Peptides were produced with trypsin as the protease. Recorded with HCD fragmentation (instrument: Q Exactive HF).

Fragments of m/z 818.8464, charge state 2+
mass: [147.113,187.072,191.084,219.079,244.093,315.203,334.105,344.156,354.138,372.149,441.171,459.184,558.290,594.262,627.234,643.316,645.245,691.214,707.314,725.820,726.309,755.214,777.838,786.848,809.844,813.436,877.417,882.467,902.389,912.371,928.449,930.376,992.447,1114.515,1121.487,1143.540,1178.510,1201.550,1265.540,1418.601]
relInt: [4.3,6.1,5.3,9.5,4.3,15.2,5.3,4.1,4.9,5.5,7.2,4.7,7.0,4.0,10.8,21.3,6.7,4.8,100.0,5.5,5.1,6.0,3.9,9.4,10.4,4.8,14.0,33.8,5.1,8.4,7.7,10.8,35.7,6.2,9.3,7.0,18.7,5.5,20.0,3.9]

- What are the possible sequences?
  - M[+15.9949]ADC[+57.0215]GGM[+15.9949]PQVDQPAK - 0.99

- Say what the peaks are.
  {"y1+": 147.113, "a2+": 191.084, "b2+": 219.079, "y3+": 315.203, "b3+": 334.105, "y5+": 558.290, "b7-CH4SO+": 691.214, "b7+": 755.214, "y8+": 882.467, "y11+": 1143.540, "y13+": 1418.601}

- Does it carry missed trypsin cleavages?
  No.